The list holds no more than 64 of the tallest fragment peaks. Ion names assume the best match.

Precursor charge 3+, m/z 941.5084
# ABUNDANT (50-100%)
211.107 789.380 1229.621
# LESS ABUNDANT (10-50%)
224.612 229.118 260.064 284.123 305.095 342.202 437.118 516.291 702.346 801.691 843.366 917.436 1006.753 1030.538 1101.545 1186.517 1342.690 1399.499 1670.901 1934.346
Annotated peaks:
516.29  y4
702.35  y6 +AD
789.38  y7 +S
917.44  y8 +Q
1030.54  y9 +L
1101.55  y10 +A
1229.62  y11 +Q
1342.69  y12 +L
1670.90  y15 +SQL
229.12  b2 +[Acetyl]-SV
342.20  b3 +L
211.11  b2-H2O
284.12  internal-PAD
Best hit: [Acetyl]-SVLPADITAELSQLLQALQSADNNIR, probability 90%
Modified residues: acetylation on the N-terminus
Molecular formula: C121H204N34O43
Precursor mass error: +7.5 ppm
From protein: Importin N-terminal domain-containing protein (SMACR_03526, A0A8S9A677)
Residues: 2-27
Residues the ladder does not order: S1-V2, P4-L11, S12-L14, A21-D22, N23-R26

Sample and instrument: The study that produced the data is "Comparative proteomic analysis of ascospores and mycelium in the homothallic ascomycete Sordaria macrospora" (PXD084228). The sample originates from Sordaria macrospora. Enzyme used for proteolysis: trypsin. Acquisition: HCD on Q Exactive HF.